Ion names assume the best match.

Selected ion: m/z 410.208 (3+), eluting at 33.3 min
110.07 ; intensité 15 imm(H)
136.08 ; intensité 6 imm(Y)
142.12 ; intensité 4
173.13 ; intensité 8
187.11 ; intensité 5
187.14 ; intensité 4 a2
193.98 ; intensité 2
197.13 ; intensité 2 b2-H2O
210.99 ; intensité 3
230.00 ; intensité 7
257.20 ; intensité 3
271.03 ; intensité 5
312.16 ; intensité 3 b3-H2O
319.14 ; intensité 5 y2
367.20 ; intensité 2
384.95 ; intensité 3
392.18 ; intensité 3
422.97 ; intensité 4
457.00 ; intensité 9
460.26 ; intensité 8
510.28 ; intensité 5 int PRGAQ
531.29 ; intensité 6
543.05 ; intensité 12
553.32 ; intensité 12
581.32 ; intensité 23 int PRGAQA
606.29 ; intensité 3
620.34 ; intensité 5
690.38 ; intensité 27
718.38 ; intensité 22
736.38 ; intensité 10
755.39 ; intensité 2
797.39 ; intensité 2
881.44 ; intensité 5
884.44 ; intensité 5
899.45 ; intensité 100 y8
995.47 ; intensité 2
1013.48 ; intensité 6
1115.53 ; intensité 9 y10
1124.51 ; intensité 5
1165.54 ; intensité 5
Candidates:
1) LTDPRGAQAHY | 0.90
Explained intensity: 47% | Bonds covered: 3 of 10 | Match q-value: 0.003 | Protein: Protein spire homolog 2 (SPIRE2, Q8WWL2) | Species: Homo sapiens | Precursor neutral mass: 1227.602 Da | Order taken from the database: T2-D3, P4-A9, H10-Y11

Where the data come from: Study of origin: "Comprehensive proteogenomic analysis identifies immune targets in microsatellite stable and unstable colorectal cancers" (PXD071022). Taxonomy: Homo sapiens. Conditions of this sample: material: primary tumor tissue (large intestine); clinical group: mucinous adenocarcinoma; extract: HLA class I peptides (W6/32 immunoprecipitation). Enzyme field: none; sample not digested. The instrument was Orbitrap Ascend.